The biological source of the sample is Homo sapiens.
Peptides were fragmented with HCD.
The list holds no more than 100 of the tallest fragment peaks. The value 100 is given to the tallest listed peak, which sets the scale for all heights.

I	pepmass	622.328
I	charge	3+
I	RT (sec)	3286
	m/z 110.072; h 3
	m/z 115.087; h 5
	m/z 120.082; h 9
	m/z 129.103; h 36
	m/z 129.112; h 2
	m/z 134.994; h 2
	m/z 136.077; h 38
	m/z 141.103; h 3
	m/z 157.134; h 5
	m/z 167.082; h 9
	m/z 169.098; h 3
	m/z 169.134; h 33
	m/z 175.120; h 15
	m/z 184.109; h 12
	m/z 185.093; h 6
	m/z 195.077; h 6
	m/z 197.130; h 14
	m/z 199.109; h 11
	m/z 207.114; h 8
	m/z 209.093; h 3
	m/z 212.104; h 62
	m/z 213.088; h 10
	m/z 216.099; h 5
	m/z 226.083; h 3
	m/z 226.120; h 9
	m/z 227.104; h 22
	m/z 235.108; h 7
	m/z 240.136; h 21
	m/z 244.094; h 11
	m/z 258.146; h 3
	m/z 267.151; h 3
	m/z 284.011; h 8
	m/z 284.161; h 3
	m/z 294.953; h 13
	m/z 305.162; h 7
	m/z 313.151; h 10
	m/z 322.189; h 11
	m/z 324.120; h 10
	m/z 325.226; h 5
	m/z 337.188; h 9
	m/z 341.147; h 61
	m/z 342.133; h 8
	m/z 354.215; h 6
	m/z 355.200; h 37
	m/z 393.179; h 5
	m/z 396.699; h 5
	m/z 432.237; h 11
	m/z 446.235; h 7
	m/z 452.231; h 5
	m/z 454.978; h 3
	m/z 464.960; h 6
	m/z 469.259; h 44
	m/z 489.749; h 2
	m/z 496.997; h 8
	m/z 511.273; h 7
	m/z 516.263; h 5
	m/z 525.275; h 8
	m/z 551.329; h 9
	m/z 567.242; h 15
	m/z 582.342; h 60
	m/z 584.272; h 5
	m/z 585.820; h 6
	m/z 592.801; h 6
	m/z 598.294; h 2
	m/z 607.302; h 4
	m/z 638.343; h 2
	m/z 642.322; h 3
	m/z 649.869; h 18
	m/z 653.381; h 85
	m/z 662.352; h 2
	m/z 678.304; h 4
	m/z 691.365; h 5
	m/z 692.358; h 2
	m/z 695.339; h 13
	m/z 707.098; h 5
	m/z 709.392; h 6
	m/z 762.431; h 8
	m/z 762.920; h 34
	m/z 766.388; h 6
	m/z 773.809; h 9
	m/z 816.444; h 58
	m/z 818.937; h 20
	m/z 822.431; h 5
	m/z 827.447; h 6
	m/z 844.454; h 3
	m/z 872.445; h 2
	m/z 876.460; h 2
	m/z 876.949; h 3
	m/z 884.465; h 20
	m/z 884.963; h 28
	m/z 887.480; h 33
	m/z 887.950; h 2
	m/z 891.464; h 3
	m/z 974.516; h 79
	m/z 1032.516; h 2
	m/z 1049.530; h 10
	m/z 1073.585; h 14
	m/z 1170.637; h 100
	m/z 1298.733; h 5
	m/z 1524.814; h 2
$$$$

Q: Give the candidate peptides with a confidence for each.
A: {"PNEPQ(+0.98)KPVSAYALFFR": "secure"}

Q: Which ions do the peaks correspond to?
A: 175.120 y(1) | 322.189 y(2) | 469.259 y(3) | 582.342 y(4) | 653.381 y(5) | 816.444 y(6) | 887.480 y(7) | 974.516 y(8) | 1073.585 y(9) | 1170.637 y(10) | 585.820 y(10) 2+ | 1298.733 y(11) | 649.869 y(11) 2+ | 1524.814 y(13) | 762.920 y(13) 2+ | 827.447 y(14) 2+ | 884.465 y(15) 2+ | 212.104 b(2) | 341.147 b(3) | 567.242 b(5) | 695.339 b(6) | 396.699 b(7) 2+ | 891.464 b(8) | 446.235 b(8) 2+ | 489.749 b(9) 2+ | 1049.530 b(10) | 525.275 b(10) 2+ | 642.322 b(12) 2+ | 305.162 y(2)-NH3 | 452.231 y(3)-NH3 | 195.077 b(2)-NH3 | 324.120 b(3)-NH3 | 1032.516 b(10)-NH3 | 516.263 b(10)-H2O 2+ | 598.294 b(11)-NH3 2+ | 184.109 a(2) | 313.151 a(3) | 169.134 PV-CO internal | 197.130 PV internal | 199.109 EP-CO internal | 207.114 AY-CO internal | 209.093 EP-H2O internal | 216.099 NE-CO internal | 226.083 NE-H2O internal | 227.104 EP internal | 235.108 AY internal | 244.094 NE internal | 258.146 Q(+0.98)K internal | 284.161 PVS internal | 325.226 KPV internal | 355.200 PQ(+0.98)K internal | 393.179 SAYA internal | 120.082 imm F | 136.077 imm Y | 884.963 y(15) 2+ iso1

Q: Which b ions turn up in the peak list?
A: b2, b3, b5, b6, b7, b8, b9, b10 and b12.

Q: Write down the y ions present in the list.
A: y1, y2, y3, y4, y5, y6, y7, y8, y9, y10, y11, y13, y14 and y15.

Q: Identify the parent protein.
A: Thymocyte selection-associated high mobility group box protein TOX (TOX, O94900), residues 258 to 273; number of other genes with the same peptide: 3.

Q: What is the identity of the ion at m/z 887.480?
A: The peak at m/z 887.480 comes from y(7), that is, the last 7 residues (AYALFFR), charge 1+.